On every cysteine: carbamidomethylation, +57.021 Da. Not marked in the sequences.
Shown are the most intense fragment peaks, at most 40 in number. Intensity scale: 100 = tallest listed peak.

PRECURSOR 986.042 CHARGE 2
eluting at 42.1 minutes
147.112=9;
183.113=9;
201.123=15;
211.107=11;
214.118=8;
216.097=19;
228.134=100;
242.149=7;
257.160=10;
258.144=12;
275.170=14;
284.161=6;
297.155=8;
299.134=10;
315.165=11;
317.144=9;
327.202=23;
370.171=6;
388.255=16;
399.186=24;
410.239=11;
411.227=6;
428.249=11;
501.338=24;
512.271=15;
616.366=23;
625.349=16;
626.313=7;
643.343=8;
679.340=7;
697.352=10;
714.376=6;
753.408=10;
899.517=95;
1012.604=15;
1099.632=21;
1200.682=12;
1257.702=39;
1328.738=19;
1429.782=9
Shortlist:
* LNVTNTAGTSLPSVDLLQK (0.99)
Elemental formula: C85H147N23O30
From protein: mRNA-decapping enzyme 1A (DCP1A, Q9NPI6)
Residues: 379-397
Protein's organism: Homo sapiens
Order not fixed by the main ion series: L1-N2, P12-V14
Fragment matches:
* 228.134 = b2
* 899.517 = y8
* 1257.702 = y12
* 399.186 = int. PSVD
* 501.338 = y4
* 616.366 = y5
* 327.202 = b3
* 1099.632 = y10
* 216.097 = int. TN
* 1328.738 = y13
* 388.255 = y3
* 201.123 = int. VT
* 512.271 = int. PSVDL
* 1012.604 = y9
* 275.170 = y2
* 258.144 = y2-NH3
* 1200.682 = y11
* 428.249 = b4
* 410.239 = b4-H2O
* 211.107 = b2-NH3
* 315.165 = int. NVT
* 257.160 = y2-H2O
* 299.134 = int. TNT-H2O
* 697.352 = b7-NH3
* 147.112 = y1
* 183.113 = int. VT-H2O
* 1429.782 = y14
* 317.144 = int. TNT
* 214.118 = int. NV
* 297.155 = int. NVT-H2O
* 643.343 = b6
* 626.313 = b6-NH3
* 242.149 = int. LQ
* 284.161 = int. PSV
* 411.227 = b4-NH3
* 714.376 = b7

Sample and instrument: The sample was obtained from Homo sapiens. Which fragmentation method? HCD.